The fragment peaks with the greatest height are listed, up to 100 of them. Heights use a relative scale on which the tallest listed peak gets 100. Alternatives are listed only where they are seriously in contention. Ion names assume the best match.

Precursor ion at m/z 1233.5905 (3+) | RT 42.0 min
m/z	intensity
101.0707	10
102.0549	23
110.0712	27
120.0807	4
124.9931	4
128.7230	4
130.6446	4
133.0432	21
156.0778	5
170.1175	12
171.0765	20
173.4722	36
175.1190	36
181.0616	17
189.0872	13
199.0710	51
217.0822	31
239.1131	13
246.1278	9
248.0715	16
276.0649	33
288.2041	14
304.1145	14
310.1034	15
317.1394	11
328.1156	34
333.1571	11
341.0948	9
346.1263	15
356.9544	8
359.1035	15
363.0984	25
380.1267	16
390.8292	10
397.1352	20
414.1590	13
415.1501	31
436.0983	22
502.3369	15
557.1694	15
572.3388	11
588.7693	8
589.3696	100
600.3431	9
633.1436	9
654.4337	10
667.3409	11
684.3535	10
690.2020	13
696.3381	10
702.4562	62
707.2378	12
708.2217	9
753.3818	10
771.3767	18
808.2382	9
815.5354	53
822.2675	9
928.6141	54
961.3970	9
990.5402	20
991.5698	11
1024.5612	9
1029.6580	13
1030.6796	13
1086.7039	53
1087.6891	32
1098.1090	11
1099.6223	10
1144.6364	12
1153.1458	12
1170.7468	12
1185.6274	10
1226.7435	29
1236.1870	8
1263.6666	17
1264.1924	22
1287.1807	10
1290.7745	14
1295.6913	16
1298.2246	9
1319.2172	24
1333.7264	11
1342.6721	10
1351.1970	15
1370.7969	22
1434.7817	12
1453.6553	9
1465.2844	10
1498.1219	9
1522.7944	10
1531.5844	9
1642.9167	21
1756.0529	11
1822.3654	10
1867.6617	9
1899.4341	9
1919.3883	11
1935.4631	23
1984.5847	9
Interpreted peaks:
- y4, 589.3696
- y5, 702.4562
- y7, 928.6141
- y6, 815.5354
- y9, 1086.7039
- b2-H2O, 199.0710
- y1, 175.1190
- b3-H2O, 328.1156
- int C(cam)D, 276.0649
- b4-H2O, 415.1501
- b2, 217.0822
- y11-CH4SO, 1226.7435
- imm(H), 110.0712
- int SC(cam)D, 363.0984
- a1, 102.0549
- y13-CH4SO, 1370.7969
- int C(cam)DC(cam), 436.0983
- y17-CH4SO, 1642.9167
- imm(C(cam)), 133.0432
- int SC(cam), 248.0715
- y25++, 1295.6913
- b3, 346.1263
- y26-NH3++, 1351.1970
- y3, 502.3369
- int SES, 304.1145
- y2, 288.2041
- y8, 1029.6580
- a2, 189.0872
- int TH, 239.1131
- b6-H2O, 690.2020
- y13, 1434.7817
- int QGF, 333.1571
- y4-NH3, 572.3388
- imm(Q), 101.0707
- y25-NH3++, 1287.1807
- b6, 708.2217
- imm(F), 120.0807
Matches:
  ESESC(cam)DC(cam)LQGFQLTHSLGGGTGSGM(ox)GTLLISK(hib)IR: uncertain, 40%
  something else: uncertain, 60%
Precursor neutral mass: 3697.750 Da

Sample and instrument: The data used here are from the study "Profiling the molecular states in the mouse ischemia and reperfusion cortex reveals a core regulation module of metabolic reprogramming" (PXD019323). The specimen is from Mus musculus. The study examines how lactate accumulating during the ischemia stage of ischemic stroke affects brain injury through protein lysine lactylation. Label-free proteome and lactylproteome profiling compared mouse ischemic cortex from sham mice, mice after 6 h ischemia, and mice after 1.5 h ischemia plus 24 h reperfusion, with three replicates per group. The proteins were cleaved with trypsin. Spectra were acquired by HCD fragmentation; the instrument was Q Exactive Plus.